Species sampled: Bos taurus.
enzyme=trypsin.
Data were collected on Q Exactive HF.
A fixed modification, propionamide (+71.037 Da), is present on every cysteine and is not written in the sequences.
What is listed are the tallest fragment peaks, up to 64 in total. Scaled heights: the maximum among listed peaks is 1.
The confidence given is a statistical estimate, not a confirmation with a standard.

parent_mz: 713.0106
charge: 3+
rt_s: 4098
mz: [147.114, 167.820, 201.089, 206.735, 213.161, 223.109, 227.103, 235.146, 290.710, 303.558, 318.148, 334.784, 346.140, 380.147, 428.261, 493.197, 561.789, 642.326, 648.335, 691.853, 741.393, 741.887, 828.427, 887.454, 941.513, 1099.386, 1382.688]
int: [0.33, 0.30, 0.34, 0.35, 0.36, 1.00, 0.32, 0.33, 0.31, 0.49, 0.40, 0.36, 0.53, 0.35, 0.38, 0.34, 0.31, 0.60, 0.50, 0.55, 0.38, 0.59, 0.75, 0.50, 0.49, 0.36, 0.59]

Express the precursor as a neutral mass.
Neutral mass: 2136.010 Da; formula: (m/z − 1.00728) × 3.

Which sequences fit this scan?
#1 (ac)-ASYEYVSPEQLAGFDKYK | confident, 99%

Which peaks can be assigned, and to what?
147.114 (y1), 201.089 (b2), 227.103 (internal PE), 346.140 (b3-H2O), 380.147 (internal SYE), 493.197 (b4), 648.335 (y11++), 691.853 (y12++), 741.393 (y13++), 828.427 (y7), 887.454 (y15++), 941.513 (y8), 1382.688 (y12)

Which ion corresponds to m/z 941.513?
What appears at m/z 941.513 is y8, namely the last 8 residues (LAGFDKYK), charge 1+.

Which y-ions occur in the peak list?
y1, y7, y8, y11, y12, y13 and y15.

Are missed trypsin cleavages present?
After K16; 1 in total.